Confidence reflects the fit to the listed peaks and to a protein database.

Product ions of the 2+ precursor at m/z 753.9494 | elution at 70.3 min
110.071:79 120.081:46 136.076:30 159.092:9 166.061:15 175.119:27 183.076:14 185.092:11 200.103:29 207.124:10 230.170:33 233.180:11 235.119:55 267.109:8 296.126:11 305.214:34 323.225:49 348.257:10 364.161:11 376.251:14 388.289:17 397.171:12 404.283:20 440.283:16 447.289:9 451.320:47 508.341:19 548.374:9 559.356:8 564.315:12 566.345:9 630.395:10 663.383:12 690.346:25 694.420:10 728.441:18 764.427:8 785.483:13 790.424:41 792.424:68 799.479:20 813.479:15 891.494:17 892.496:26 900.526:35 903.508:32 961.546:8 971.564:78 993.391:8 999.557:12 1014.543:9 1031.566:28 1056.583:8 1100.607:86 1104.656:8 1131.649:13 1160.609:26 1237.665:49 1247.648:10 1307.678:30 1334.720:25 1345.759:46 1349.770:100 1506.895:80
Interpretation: [TMTpro]-AAVN[Ammonia-loss]GLWGK[TMTpro] [40%]
Fragment matches:
110.071 79 n/a
120.081 46 n/a
136.076 30 n/a
159.092 9 imm(W)
166.061 15 n/a
175.119 27 n/a
183.076 14 n/a
185.092 11 n/a
200.103 29 n/a
207.124 10 n/a
230.170 33 n/a
233.180 11 n/a
235.119 55 n/a
267.109 8 n/a
296.126 11 n/a
305.214 34 intact tag
323.225 49 n/a
348.257 10 a1
364.161 11 n/a
376.251 14 b1
388.289 17 n/a
397.171 12 n/a
404.283 20 n/a
440.283 16 n/a
447.289 9 b2
451.320 47 y1
508.341 19 y2
548.374 9 n/a
559.356 8 n/a
564.315 12 n/a
566.345 9 n/a
630.395 10 n/a
663.383 12 n/a
690.346 25 n/a
694.420 10 y3
728.441 18 n/a
764.427 8 n/a
785.483 13 a6
790.424 41 n/a
792.424 68 n/a
799.479 20 n/a
813.479 15 b6
891.494 17 n/a
892.496 26 n/a
900.526 35 n/a
903.508 32 n/a
961.546 8 y6
971.564 78 a7
993.391 8 n/a
999.557 12 b7
1014.543 9 n/a
1031.566 28 n/a
1056.583 8 b8
1100.607 86 n/a
1104.656 8 n/a
1131.649 13 y8
1160.609 26 n/a
1237.665 49 n/a
1247.648 10 n/a
1307.678 30 n/a
1334.720 25 n/a
1345.759 46 n/a
1349.770 100 n/a
1506.895 80 prec

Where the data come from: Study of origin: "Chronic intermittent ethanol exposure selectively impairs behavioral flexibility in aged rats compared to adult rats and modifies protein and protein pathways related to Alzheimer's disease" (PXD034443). The sample comes from Rattus norvegicus. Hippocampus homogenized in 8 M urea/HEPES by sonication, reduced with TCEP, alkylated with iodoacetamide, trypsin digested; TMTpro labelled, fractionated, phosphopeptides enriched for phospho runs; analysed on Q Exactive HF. Sample conditions: material: hippocampus; time: young adult (8 weeks old at start); tmt mix: ethanol gavage and water gavage rats; fraction: 21. Protease: trypsin. Instrument = Q Exactive HF.